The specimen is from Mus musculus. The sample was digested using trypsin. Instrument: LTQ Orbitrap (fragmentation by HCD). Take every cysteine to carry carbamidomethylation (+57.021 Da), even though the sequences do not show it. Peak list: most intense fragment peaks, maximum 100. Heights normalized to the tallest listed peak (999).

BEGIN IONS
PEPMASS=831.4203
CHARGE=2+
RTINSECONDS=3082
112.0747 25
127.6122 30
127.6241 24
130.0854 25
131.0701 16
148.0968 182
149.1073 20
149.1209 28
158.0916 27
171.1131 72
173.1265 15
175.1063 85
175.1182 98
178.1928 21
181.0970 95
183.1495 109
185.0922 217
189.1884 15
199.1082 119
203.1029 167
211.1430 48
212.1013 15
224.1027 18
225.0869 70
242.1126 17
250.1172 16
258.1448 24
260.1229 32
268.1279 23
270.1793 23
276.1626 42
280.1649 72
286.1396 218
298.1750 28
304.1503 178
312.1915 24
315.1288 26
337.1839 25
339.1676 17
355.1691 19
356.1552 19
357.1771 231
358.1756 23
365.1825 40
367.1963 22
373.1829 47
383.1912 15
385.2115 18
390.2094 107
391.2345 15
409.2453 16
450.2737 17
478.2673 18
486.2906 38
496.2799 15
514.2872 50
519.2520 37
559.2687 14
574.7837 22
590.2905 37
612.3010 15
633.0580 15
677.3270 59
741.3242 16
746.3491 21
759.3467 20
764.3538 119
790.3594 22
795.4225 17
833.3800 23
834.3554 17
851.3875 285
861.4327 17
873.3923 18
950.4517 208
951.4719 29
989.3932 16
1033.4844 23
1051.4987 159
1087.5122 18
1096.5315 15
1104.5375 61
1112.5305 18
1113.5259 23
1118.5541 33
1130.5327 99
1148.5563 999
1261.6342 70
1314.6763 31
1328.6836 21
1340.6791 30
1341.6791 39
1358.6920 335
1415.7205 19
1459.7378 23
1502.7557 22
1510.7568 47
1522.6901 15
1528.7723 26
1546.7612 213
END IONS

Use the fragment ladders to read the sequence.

The 2+ precursor ion, m/z 831.4203, has neutral mass 1660.826 Da.

y series | from C-terminus | start H2O + H+ (19.018):
y1 175.1182: +156.1004 = R
y2 276.1626: +101.0444 = T
y3 390.2094: +114.0468 = N
y4 519.2520: +129.0426 = E
y5 590.2905: +71.0385 = A
y6 677.3270: +87.0365 = S
y7 764.3538: +87.0268 = S
y8 851.3875: +87.0337 = S
y9 950.4517: +99.0642 = V
y10 1051.4987: +101.0470 = T
y11 1148.5563: +97.0576 = P
y12 1261.6342: +113.0779 = L/I
y13 1358.6920: +97.0578 = P
y14 1459.7378: +101.0458 = T
y15 1546.7612: +87.0234 = S
The gap from the last y ion to the whole peptide (MH+) is 115.07, which corresponds to S with the terminal +28.03

b series from the N-terminal end, starting value H+ (1.007):
b2 203.1029: +202.0956 = a gap that could be A + M, or T + T
b3 304.1503: +101.0474 = T
b5 514.2872: +210.1369 = a gap that could be L/I + P

Matched peptide: (+28.03)-SSTPLPTVSSSAENTR. Calculated mass: 1660.827 Da. Caveat: nothing in these steps tells L from I.

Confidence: 90%
Annotated peaks: 1148.5563 is y11; 1358.6920 is y13; 851.3875 is y8; 286.1396 is b3-H2O; 185.0922 is b2-H2O; 1546.7612 is y15; 950.4517 is y9; 304.1503 is b3; 203.1029 is b2; 1051.4987 is y10; 764.3538 is y7; 199.1082 is TP internal; 183.1495 is PL-CO internal; 390.2094 is y3; 1130.5327 is y11-H2O; 175.1182 is y1; 181.0970 is TP-H2O internal; 175.1063 is a2; 171.1131 is TP-CO internal; 280.1649 is PTV-H2O internal; 1261.6342 is y12; 677.3270 is y6; 514.2872 is b5; 211.1430 is PL internal; 373.1829 is y3-NH3; 276.1626 is y2; 1341.6791 is y13-NH3; 486.2906 is a5; 519.2520 is y4; 590.2905 is y5; 1340.6791 is y13-H2O; 298.1750 is PTV internal; 158.0916 is y1-NH3; 1528.7723 is y15-H2O; 315.1288 is AEN internal; 312.1915 is TPL internal; 833.3800 is y8-H2O; 1033.4844 is y10-H2O; 1459.7378 is y14; 574.7837 is y11++; 746.3491 is y7-H2O; 834.3554 is y8-NH3; 409.2453 is TPLP internal; 383.1912 is b4-H2O; 496.2799 is b5-H2O; 559.2687 is PTVSSS internal